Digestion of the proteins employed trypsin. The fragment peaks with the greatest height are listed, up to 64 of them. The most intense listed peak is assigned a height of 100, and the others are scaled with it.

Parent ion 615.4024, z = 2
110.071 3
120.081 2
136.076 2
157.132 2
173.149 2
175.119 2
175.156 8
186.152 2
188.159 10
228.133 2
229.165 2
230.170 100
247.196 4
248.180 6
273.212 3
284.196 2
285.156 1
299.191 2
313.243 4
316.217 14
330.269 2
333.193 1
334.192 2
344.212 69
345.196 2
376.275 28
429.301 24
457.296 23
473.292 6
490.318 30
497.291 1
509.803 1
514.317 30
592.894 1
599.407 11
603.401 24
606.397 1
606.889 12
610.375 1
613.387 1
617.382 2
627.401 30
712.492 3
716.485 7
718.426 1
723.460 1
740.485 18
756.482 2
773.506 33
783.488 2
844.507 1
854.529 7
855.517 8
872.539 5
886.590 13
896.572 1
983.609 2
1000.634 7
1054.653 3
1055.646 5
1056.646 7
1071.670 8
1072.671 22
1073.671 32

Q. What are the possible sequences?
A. [TMT6plex]-NIGLLNK[TMT6plex] - secure

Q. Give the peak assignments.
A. intact tag 230.170, b1 344.212, y5 773.506, b3 514.317, y2 490.318, b4 627.401, y1 376.275, y3 603.401, a2 429.301, b2 457.296, b5 740.485, a1 316.217, y6 886.590, parent-NH3++ 606.889, a4 599.407, y4 716.485, b6 854.529, y2-NH3 473.292, a5 712.492, int(IGL) 284.196, y5-NH3 756.482, int(LN) 228.133, parent-H2O++ 606.397, b4-NH3 610.375, b5-NH3 723.460, b3-NH3 497.291

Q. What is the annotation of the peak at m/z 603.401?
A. The identity of the m/z 603.401 peak is y3: the last 3 residues (LNK), charge 1+.

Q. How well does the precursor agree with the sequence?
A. The calculated m/z is 615.4027, so the error is -0.5 ppm.

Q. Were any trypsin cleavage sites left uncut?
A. None.

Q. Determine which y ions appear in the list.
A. y1, y2, y3, y4, y5 and y6.